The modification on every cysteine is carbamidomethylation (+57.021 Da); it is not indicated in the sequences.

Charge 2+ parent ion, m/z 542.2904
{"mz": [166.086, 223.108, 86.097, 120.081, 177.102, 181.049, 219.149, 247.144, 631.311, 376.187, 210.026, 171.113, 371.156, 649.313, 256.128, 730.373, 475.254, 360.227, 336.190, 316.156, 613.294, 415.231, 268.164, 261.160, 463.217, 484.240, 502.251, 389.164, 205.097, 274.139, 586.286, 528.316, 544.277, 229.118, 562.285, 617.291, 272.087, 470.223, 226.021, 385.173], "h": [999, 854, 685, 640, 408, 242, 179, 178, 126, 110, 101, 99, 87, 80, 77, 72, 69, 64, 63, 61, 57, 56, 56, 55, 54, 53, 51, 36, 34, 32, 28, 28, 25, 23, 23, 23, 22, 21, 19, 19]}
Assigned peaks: 166.09 y1 +F; 223.11 y2 +G; 336.19 y3 +I; 247.14 b2 +VF; 360.23 b3 +L; 475.25 b4 +D; 562.29 b5 +S; 649.31 b6 +S; 205.10 y2-H2O; 544.28 b5-H2O; 631.31 b6-H2O; 730.37 b7-H2O; 219.15 a2; 171.11 internal IG; 229.12 internal LD; 256.13 internal SSV-H2O; 261.16 internal FL; 274.14 internal SSV; 376.19 internal FLD; 389.16 internal DSSV; 463.22 internal FLDS; 86.10 immonium L/I; 120.08 immonium F
Best candidate: VFLDSSVIGF (prob. 99%)
Mods: none
Calculated mass: 1082.5648 Da
Matched intensity: 77%
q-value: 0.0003
Source protein: Proteasome subunit beta (SMACR_00313, A0A8S9A878)
Measured neutral mass: 1082.566 Da
Peptide ends: one end was not made by the enzyme

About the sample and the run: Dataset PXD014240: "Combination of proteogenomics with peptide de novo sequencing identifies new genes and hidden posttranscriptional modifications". The biological source of the sample is Sordaria macrospora. Experimental condition: strain: R19027 (wild type); genotype: wild type; genome: PRJNA391581; material: mycelium; time: 7 days; medium: BMM liquid medium; method: trypsin digestion, pH 8. Digestion: trypsin.